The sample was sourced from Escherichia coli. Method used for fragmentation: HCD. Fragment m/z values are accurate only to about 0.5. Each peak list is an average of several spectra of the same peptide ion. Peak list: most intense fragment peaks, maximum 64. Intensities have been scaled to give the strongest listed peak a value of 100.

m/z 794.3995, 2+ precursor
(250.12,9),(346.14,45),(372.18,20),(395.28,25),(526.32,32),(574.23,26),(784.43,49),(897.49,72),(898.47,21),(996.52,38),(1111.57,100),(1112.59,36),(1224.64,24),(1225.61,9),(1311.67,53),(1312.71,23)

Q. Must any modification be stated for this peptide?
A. Yes, this peptide carries a heavy SILAC label on L11.

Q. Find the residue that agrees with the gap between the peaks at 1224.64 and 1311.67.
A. Between the peaks lies a gap of 87.03, matching serine (S), for which the residue mass is 87.03.

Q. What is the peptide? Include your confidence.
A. EFSIDVLEEML[Label:13C(6)]EK
Match probability: 99%

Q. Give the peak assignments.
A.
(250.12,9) n/a,(346.14,45) b3-H2O,(372.18,20) n/a,(395.28,25) y3,(526.32,32) y4,(574.23,26) b5-H2O,(784.43,49) y6,(897.49,72) y7,(898.47,21) y7 13C,(996.52,38) y8,(1111.57,100) y9,(1112.59,36) y9 13C,(1224.64,24) y10,(1225.61,9) y10 13C,(1311.67,53) y11,(1312.71,23) b11

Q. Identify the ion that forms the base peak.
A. The identity of the m/z 1111.57 peak is y9: the last 9 residues (DVLEEMLEK), charge 1+.

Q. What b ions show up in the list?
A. b11.